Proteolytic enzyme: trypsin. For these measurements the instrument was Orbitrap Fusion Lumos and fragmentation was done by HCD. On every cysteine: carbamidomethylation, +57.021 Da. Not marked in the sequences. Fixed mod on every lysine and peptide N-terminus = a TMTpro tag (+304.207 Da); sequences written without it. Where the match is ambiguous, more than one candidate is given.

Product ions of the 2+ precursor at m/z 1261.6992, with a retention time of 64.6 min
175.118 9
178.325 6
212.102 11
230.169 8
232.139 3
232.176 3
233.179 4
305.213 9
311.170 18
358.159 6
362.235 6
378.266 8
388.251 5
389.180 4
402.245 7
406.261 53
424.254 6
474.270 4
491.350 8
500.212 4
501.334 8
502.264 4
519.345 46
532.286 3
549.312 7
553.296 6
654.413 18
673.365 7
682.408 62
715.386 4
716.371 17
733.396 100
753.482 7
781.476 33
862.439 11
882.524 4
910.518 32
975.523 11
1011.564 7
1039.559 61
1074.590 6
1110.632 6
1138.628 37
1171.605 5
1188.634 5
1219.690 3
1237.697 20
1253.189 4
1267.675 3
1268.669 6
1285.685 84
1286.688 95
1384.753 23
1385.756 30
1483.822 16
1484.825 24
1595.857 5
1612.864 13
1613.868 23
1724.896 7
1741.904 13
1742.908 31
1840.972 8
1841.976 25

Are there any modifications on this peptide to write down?
No reportable modification.

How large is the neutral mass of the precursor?
2521.384 Da; that is (m/z − 1.00728) times 2.

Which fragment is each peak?
y1 +R = 175.118, y2 +G = 232.139, y4 +GL = 402.245, y5 +F = 549.312, y7 +PS = 733.396, y8 +E = 862.439, y9 +I = 975.523, y10 +V = 1074.590, y11 +N = 1188.634, y12 +P = 1285.685, y13 +V = 1384.753, y14 +V = 1483.822, y15 +E = 1612.864, y16 +E = 1741.904, y17 +V = 1840.972, b1 +T = 406.261, b2 +L = 519.345, b3 +Y = 682.408, b4 +V = 781.476, b5 +E = 910.518, b6 +E = 1039.559, b7 +V = 1138.628, b8 +V = 1237.697, y5-NH3 = 532.286, y7-H2O = 715.386, y7-NH3 = 716.371, y11-NH3 = 1171.605, y12-H2O = 1267.675, y12-NH3 = 1268.669, b2-H2O = 501.334, b8-H2O = 1219.690, a1 = 378.266, a2 = 491.350, a3 = 654.413, a4 = 753.482, a5 = 882.524, a6 = 1011.564, a7 = 1110.632, p-NH3++ = 1253.189, internal PN = 212.102, internal VPN = 311.170, internal VEE = 358.159, internal PSFG = 389.180, internal PNVI = 424.254, internal PSFGL = 502.264, internal PNVIE = 553.296, intact tag = 305.213, y12 M+1 = 1286.688, y13 M+1 = 1385.756, y14 M+1 = 1484.825, y15 M+1 = 1613.868

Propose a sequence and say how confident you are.
TLYVEEVVPNVIEPSFGLGR - fairly confident